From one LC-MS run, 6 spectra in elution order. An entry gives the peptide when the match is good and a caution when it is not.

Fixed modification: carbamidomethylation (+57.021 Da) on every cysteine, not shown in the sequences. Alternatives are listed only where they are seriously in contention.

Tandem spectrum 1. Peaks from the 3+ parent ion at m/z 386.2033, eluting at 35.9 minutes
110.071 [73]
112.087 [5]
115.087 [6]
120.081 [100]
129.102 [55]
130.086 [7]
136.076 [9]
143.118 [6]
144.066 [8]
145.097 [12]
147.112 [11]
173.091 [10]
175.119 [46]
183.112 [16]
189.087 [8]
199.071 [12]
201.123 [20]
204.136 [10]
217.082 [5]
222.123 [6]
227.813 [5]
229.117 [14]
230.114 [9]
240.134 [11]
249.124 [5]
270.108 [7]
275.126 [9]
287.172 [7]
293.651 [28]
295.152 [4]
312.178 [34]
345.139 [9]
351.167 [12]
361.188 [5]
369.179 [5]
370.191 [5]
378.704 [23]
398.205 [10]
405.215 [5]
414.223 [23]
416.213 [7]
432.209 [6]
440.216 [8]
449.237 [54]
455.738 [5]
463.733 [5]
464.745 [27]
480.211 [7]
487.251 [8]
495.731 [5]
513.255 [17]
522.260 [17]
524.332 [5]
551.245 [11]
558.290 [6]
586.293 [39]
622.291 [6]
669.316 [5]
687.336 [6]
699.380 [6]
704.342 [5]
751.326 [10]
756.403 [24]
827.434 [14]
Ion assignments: 175.119 is y(1); 312.178 is y(2); 449.237 is y(3); 586.293 is y(4); 293.651 is y(4)^2+; 699.380 is y(5); 756.403 is y(6); 378.704 is y(6)^2+; 827.434 is y(7); 414.223 is y(7)^2+; 464.745 is y(8)^2+; 522.260 is y(9)^2+; 229.117 is b(2); 295.152 is y(2)-17; 432.209 is y(3)-17; 370.191 is y(6)-17^2+; 455.738 is y(8)-18^2+; 513.255 is y(9)-18^2+; 440.216 is b(5)-18; 201.123 is a(2); 145.097 is int TA-28; 173.091 is int TA; 189.087 is int DT-28; 199.071 is int DT-18; 217.082 is int DT; 230.114 is int TAG; 275.126 is int HH; 345.139 is int DTAG; 110.071 is immonium H; 112.087 is immonium R-17
Peptide: LDTAGLHHHR
Probability correct: 0.99
Elemental formula: C49H77N19O14
Precursor mass error: -1.4 ppm
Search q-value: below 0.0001
Probably mixed in: FEKEAAEM[Oxidation]GK (3+), giving 147.112 is y(1); 204.136 is y(2); 351.167 is y(3); 405.215 is b(3); 480.211 is y(4); 551.245 is y(5); 622.291 is y(6); 751.326 is y(7)

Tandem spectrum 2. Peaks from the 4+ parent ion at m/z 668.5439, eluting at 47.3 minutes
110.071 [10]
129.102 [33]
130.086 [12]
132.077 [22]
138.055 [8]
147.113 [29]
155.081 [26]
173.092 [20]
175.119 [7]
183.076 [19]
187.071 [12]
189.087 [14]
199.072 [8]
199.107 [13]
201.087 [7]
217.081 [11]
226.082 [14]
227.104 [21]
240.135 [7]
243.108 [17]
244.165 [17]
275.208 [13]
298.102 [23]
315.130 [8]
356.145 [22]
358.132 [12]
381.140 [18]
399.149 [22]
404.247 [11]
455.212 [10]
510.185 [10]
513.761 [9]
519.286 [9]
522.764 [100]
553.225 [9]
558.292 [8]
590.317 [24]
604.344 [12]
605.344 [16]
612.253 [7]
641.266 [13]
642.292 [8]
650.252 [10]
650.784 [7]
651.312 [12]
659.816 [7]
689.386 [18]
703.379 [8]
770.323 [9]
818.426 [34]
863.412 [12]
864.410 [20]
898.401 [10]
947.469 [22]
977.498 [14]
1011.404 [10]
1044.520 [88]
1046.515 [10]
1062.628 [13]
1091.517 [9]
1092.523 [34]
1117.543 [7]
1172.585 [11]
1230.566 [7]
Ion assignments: 147.113 is y(1); 275.208 is y(2); 404.247 is y(3); 519.286 is y(4); 590.317 is y(5); 689.386 is y(6); 818.426 is y(7); 947.469 is y(8); 1044.520 is y(9); 522.764 is y(9)^2+; 558.292 is y(10)^2+; 1172.585 is y(11); 651.312 is y(12)^2+; 201.087 is b(2); 129.102 is y(1)-18; 130.086 is y(1)-17; 513.761 is y(9)-18^2+; 183.076 is b(2)-18; 298.102 is b(3)-18; 399.149 is b(4)-18; 173.092 is a(2); 187.071 is int AD; 189.087 is int DT-28; 199.072 is int DT-18; 199.107 is int PE-28; 217.081 is int DT; 227.104 is int PE; 315.130 is int EAN; 356.145 is int PEE; 455.212 is int PEEV; 110.071 is immonium H
Peptide: EADTEANHTESGQEGAPEEVADEKK
Probability correct: 0.99
Elemental formula: C107H167N31O49
Precursor mass error: -2.4 ppm
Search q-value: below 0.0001

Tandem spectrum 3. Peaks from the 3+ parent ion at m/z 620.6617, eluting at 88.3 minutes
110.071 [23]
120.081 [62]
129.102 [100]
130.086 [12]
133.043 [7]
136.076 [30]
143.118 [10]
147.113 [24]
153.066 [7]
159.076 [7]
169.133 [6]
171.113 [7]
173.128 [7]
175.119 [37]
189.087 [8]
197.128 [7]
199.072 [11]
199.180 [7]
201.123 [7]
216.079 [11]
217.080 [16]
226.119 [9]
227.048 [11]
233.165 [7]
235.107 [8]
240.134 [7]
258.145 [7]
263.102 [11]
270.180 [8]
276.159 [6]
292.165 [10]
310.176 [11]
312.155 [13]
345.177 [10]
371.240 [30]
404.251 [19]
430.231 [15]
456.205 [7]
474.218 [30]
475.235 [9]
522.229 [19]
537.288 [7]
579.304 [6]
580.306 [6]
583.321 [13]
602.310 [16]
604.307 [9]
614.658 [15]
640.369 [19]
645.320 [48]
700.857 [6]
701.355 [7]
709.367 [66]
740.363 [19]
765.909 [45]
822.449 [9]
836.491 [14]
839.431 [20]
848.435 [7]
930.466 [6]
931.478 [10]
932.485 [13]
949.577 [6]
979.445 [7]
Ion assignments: 175.119 is y(1); 537.288 is y(8)^2+; 645.320 is y(10)^2+; 709.367 is y(11)^2+; 765.909 is y(12)^2+; 822.449 is y(13)^2+; 217.080 is b(2); 700.857 is b(12)^2+; 199.072 is b(2)-18; 312.155 is b(3)-18; 640.369 is b(6)-18; 189.087 is a(2); 614.658 is precursor-18^3+; 345.177 is int KSE; 474.218 is int KSEE; 701.355 is b(12)^2+ M+1
Peptide: ESIIKSEEELLERER
Probability correct: 0.99
Elemental formula: C78H134N22O30
Precursor mass error: -0.2 ppm
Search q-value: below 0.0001

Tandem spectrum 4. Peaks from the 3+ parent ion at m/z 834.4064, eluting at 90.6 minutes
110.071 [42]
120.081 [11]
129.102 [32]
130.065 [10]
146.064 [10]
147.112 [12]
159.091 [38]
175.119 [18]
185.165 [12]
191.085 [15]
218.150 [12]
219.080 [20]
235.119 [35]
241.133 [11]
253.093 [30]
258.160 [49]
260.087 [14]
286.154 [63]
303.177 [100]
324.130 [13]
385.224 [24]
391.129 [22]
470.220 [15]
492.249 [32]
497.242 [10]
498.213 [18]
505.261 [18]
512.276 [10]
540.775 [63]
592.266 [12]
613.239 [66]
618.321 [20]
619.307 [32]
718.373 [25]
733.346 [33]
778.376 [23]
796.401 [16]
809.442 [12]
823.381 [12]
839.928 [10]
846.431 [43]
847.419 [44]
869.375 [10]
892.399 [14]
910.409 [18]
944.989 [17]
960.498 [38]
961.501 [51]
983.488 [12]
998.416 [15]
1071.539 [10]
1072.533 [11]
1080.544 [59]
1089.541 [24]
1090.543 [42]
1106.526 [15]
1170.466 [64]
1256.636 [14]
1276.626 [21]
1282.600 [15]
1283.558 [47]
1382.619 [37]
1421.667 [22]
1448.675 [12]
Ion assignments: 175.119 is y(1); 303.177 is y(2); 618.321 is y(5); 733.346 is y(6); 846.431 is y(7); 983.488 is y(8); 492.249 is y(8)^2+; 1080.544 is y(9); 540.775 is y(9)^2+; 1282.600 is y(11); 796.401 is y(14)^2+; 839.928 is y(15)^2+; 944.989 is y(17)^2+; 498.213 is b(5); 613.239 is b(6); 823.381 is b(8); 910.409 is b(9); 1106.526 is b(11); 1421.667 is b(14); 286.154 is y(2)-17; 892.399 is b(9)-18; 470.220 is a(5); 235.119 is int PH; 253.093 is int HD; 324.130 is int AHD; 110.071 is immonium H
Peptide: SAMAHDPISPVLSDPHLDTVDQR
Probability correct: 0.99
Elemental formula: C106H169N31O37S
Precursor mass error: -1.7 ppm
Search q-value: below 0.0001
Probably mixed in: MSGDWELEVNGTEAK (2+), giving 147.112 is y(1); 218.150 is y(2); 219.080 is b(2); 391.129 is b(4); 505.261 is y(5); 619.307 is y(6); 718.373 is y(7); 847.419 is y(8); 960.498 is y(9); 1089.541 is y(10)

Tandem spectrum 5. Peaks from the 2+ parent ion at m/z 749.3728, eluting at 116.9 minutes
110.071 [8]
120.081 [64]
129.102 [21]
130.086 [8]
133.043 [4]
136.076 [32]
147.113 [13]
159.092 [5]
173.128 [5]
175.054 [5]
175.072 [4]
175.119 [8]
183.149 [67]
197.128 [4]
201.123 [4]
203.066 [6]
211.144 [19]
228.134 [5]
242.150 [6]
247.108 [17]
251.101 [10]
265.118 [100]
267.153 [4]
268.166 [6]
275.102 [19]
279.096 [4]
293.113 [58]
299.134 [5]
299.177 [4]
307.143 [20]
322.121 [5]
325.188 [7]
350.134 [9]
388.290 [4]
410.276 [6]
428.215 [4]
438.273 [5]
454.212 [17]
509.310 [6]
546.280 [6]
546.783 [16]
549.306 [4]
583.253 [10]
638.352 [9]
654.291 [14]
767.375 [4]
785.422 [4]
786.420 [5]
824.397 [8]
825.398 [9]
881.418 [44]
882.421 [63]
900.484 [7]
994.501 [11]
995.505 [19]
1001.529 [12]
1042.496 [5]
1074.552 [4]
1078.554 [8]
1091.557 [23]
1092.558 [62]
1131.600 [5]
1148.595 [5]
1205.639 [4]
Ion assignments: 147.113 is y(1); 307.143 is y(2); 454.212 is y(3); 583.253 is y(4); 654.291 is y(5); 767.375 is y(6); 824.397 is y(7); 881.418 is y(8); 994.501 is y(9); 1091.557 is y(10); 546.280 is y(10)^2+; 293.113 is b(2); 129.102 is y(1)-18; 130.086 is y(1)-17; 275.102 is b(2)-18; 265.118 is a(2); 183.149 is int LP-28; 211.144 is int LP; 228.134 is int IGG; 242.150 is int GLA; 268.166 is int PIG; 325.188 is int PIGG; 438.273 is int PIGGL; 509.310 is int PIGGLA; 120.081 is immonium F; 133.043 is immonium C(cam); 136.076 is immonium Y; 546.783 is y(10)^2+ M+1; 825.398 is y(7) M+1; 882.421 is y(8) M+1; 995.505 is y(9) M+1; 1092.558 is y(10) M+1
Peptide: EYLPIGGLAEFCK with an M+1 precursor
Probability correct: 0.90
Elemental formula: C69H105N15O20S
Probably mixed in: SDFFTSFYDKLK (2+), giving 203.066 is b(2); 350.134 is b(3); 388.290 is y(3); 900.484 is y(7); 1001.529 is y(8); 1148.595 is y(9)

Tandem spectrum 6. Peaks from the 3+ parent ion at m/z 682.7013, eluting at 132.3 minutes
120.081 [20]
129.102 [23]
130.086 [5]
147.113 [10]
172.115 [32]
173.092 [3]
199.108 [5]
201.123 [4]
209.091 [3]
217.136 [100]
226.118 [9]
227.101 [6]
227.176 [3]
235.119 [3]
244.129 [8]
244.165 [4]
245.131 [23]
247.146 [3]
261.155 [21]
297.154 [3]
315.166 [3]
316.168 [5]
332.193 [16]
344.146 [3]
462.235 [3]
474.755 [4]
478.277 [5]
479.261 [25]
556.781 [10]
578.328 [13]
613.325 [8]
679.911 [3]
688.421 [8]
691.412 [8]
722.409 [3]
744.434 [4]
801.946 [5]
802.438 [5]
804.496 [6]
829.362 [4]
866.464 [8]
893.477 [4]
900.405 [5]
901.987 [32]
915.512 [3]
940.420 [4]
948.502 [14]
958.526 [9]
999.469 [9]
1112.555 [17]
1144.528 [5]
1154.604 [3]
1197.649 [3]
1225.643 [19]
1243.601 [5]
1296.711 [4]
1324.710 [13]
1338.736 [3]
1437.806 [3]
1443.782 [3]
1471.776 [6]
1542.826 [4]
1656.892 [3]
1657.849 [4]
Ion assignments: 147.113 is y(1); 802.438 is y(7); 958.526 is y(8); 1542.826 is b(14); 1657.849 is b(15); 129.102 is y(1)-18; 130.086 is y(1)-17; 120.081 is b(2)-18^2+; 297.154 is b(3)-17; 462.235 is b(9)-18^2+
Peptide: KQGEGAIWAFRAQVDLEK
Probability correct: 0.75
Probably mixed in: MLAEDELRDAVLLVFANK (3+), giving 245.131 is b(2); 261.155 is y(2); 316.168 is b(3); 332.193 is y(3); 479.261 is y(4); 578.328 is y(5); 691.412 is y(6); 804.496 is y(7); 1144.528 is b(10); 1243.601 is b(11)

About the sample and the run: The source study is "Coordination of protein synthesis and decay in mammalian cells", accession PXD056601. The sample is from Mus musculus. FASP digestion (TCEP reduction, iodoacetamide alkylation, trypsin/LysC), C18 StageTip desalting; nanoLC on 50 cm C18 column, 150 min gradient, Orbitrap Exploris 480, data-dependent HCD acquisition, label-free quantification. Digestion was done with trypsin. The mass spectrometer used was Orbitrap Exploris 480, with HCD as the fragmentation method.